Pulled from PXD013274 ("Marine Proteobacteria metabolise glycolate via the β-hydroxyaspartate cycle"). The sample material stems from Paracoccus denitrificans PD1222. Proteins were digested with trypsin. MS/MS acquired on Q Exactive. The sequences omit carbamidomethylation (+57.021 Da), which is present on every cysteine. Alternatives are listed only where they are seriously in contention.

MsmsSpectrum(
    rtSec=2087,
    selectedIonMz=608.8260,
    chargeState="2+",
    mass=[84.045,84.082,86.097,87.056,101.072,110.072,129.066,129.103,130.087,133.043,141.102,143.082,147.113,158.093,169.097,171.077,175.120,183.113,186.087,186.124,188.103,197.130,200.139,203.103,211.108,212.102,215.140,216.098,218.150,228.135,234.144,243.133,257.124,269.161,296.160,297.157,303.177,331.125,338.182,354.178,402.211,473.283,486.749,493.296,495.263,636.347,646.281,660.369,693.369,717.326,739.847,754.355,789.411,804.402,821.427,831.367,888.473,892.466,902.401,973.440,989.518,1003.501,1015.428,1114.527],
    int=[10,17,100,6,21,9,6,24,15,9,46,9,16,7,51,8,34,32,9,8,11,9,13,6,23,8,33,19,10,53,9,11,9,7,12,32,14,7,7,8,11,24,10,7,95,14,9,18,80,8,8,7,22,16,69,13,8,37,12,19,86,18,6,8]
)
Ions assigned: 175.120: y1+; 303.177: y2+; 473.283: y4+; 636.347: y5+; 693.369: y6+; 821.427: y7+; 892.466: y8+; 989.518: y9+; 495.263: y9++; 228.135: b2+; 158.093: y1-NH3+; 804.402: y7-NH3+; 486.749: y9-NH3++; 211.108: b2-NH3+; 200.139: a2+; 141.102: int PA-CO; 169.097: int PA; 186.087: int QG; 212.102: int NP; 257.124: int AQG; 297.157: int PAQ; 354.178: int PAQG; 84.045: imm. Q-NH3; 86.097: imm. L/I; 87.056: imm. N; 101.072: imm. Q
Leading candidate: LNPAQGYGIQR
ID confidence: 99%
Next best: none found
PTMs: none; Chemical formula: C53H85N17O16; Precursor error: +1.2 ppm; Matched intensity: 65%; Cleavages seen: 8 of 10; Source protein: 5-deoxyglucuronate isomerase (Pden_1672, A1B2M5); Residues: 191-201; Organism: Paracoccus denitrificans; Measured neutral mass: 1215.637 Da; Order not shown by the fragments: L1-N2, G8-I9
Probable co-eluting peptide: NTDVEGSDIIR (2+), giving 216.098: b2+; 331.125: b3+; 660.369: y6+; 789.411: y7+; 888.473: y8+; 1003.501: y9+